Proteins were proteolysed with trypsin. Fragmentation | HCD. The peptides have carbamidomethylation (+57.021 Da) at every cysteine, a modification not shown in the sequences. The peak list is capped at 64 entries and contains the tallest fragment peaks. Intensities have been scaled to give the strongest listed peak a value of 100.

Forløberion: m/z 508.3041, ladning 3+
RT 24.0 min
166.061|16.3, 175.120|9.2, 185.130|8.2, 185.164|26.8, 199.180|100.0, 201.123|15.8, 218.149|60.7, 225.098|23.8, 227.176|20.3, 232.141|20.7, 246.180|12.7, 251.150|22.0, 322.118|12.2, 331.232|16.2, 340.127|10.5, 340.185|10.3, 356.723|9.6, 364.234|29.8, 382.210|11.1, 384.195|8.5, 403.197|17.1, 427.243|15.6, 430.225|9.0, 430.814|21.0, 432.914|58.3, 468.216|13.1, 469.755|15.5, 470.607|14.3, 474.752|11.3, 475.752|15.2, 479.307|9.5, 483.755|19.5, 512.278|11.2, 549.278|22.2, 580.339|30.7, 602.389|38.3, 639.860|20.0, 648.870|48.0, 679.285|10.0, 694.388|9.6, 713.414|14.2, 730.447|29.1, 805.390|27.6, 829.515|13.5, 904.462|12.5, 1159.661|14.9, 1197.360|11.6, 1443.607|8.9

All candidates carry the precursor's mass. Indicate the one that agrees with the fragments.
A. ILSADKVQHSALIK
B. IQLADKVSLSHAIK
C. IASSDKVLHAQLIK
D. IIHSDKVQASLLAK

D, which is IIHSDKVQASLLAK.

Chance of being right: 0.99
Ions assigned: {"int LA": 185.130, "a2": 199.180, "y2-NH3": 201.123, "y2": 218.149, "int HS": 225.098, "b2": 227.176, "int IH": 251.150, "y3": 331.232, "int HSD": 340.127, "y7-H2O++": 356.723, "b3": 364.234, "y12+++": 432.914, "int HSDK": 468.216, "y13+++": 470.607, "y9++": 479.307, "y11++": 580.339, "y6": 602.389, "y12-H2O++": 639.860, "y12++": 648.870, "b6": 694.388, "y7-NH3": 713.414, "y7": 730.447, "y8": 829.515, "y11": 1159.661}